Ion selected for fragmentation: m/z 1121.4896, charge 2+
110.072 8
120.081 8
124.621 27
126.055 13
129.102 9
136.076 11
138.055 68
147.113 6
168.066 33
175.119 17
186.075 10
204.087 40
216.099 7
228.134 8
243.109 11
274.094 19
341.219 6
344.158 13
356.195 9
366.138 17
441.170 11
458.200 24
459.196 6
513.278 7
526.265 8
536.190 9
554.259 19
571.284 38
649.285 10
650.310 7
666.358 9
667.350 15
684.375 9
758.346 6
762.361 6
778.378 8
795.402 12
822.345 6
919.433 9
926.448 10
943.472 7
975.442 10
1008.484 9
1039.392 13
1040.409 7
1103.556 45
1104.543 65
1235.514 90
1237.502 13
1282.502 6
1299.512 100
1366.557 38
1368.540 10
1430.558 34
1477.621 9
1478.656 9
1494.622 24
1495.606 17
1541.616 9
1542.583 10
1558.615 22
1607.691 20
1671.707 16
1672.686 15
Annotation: 175.119: y1 +R; 822.345: y7; 1039.392: y9 +GC(cam); 1299.512: y11 +PY; 1430.558: y12 +M; 1558.615: y13 +Q; 1671.707: y14 +L; 216.099: b2 +NT; 344.158: b3 +Q; 458.200: b4 +N; 571.284: b5 +L; 684.375: b6 +L; 943.472: b8 +QM; 758.346: y7-CH4SO; 1235.514: y11-CH4SO; 1366.557: y12-CH4SO; 1494.622: y13-CH4SO; 1607.691: y14-CH4SO; 441.170: b4-NH3; 554.259: b5-NH3; 666.358: b6-H2O; 667.350: b6-NH3; 795.402: b7-NH3; 926.448: b8-NH3; 341.219: int(NLL); 356.195: int(QNL); 136.076: Y immonium
Shortlist:
1) NTQNLLQMPYGC(cam)GEQN(deam)M(ox)AR	possible
2) NTQNLLQMPYGC(cam)GEQ(deam)NM(ox)AR	unlikely
Protein match: Alpha-2-macroglobulin (A2M, Q7SIH1)
Location: 998-1016
Neutral mass: 2240.965 Da

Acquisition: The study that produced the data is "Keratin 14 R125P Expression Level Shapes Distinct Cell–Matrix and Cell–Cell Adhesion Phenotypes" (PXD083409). Sample organism: Homo sapiens. Conditions of this sample: material: integrin adhesion complexes from keratinocytes; time: 72 h culture; extract: DTBP-crosslinked integrin adhesion complex isolation, in-gel trypsin digestion. Proteins were cut into peptides with trypsin. Mass spectrometer: Q Exactive HF.